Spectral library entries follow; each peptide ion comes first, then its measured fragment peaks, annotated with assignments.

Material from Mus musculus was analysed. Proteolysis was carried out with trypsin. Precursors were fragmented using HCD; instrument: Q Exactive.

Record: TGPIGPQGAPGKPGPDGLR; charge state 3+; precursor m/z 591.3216
(131.08, 5) a2
(155.08, 17) internal-GP
(159.08, 6) b2
(172.11, 4)
(175.12, 9) y1
(183.15, 71) internal-PI-CO
(186.12, 9) internal-GK
(211.14, 10) internal-PI
(226.12, 12) internal-PQ
(238.12, 4) b3-H2O
(240.17, 5)
(256.13, 23) b3
(268.17, 9) internal-GPI
(279.16, 3) y5++
(283.14, 12) internal-GPQ
(283.18, 44) internal-PGK
(297.12, 4)
(300.17, 4)
(313.15, 3)
(326.18, 4)
(340.16, 3) internal-GPQG
(341.22, 24) a4
(345.22, 36) y3
(354.18, 17) internal-PQGA
(356.19, 30) y7++
(366.18, 4)
(369.21, 5) b4
(380.23, 6) internal-PGKP
(383.20, 5)
(393.19, 3)
(394.17, 14)
(398.24, 7) a5
(408.22, 9) b5-H2O
(411.20, 12)
(426.23, 6) b5
(449.58, 4)
(497.28, 24) y10++
(532.80, 3) y11++
(538.63, 13) y17+++
(550.30, 3) internal-PIGPQG
(557.31, 7) y5
(557.97, 5)
(561.31, 13) y12++
(614.33, 14) y6
(616.83, 7) y13-NH3++
(621.34, 10)
(625.34, 3) y13++
(636.35, 5)
(651.35, 3) b7
(656.35, 3)
(673.86, 32) y14++
(693.37, 9) y7-H2O
(702.37, 61) y15++
(711.38, 100) y7
(758.92, 9) y16++
(761.40, 3) b9-H2O
(779.41, 4) b9
(807.45, 6) y17++
(839.48, 3) y8
(896.50, 6) y9
(993.55, 75) y10
(1059.52, 3)
(1064.59, 3) y11
(1121.61, 15) y12
Estimated confidence: 99%